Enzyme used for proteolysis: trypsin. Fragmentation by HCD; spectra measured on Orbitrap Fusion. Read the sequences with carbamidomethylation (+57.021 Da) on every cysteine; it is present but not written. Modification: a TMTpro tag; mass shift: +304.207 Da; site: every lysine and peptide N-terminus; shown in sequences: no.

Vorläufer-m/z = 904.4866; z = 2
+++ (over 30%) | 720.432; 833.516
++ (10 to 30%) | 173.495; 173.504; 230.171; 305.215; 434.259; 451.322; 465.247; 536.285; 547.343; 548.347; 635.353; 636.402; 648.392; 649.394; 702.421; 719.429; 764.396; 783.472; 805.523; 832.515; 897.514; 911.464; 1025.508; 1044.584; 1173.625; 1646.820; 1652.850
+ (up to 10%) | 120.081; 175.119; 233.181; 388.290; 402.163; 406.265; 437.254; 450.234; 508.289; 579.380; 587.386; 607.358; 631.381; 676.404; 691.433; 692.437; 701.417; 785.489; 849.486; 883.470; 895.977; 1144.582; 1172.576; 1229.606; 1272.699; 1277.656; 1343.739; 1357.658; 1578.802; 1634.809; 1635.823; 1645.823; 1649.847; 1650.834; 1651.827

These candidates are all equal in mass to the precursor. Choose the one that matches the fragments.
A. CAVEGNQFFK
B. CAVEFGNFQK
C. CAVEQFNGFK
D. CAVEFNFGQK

Answer: D
How many b and y ions does each candidate match? 10 for A, 14 for B, 10 for C and 18 for D.

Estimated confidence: 99%
Interpreted peaks:
451.322  y1
764.396  b4
465.247  b1
635.353  b3
536.285  b2
1025.508  b6
305.215  intact tag
897.514  y5
636.402  y3
1044.584  y6
911.464  b5
783.472  y4
1173.625  y7
1172.576  b7
1357.658  b9
607.358  a3
437.254  a1
508.289  a2
579.380  y2
883.470  a5
895.977  precursor-17^2+
1144.582  a7
1229.606  b8
1343.739  y9
1272.699  y8
120.081  immonium F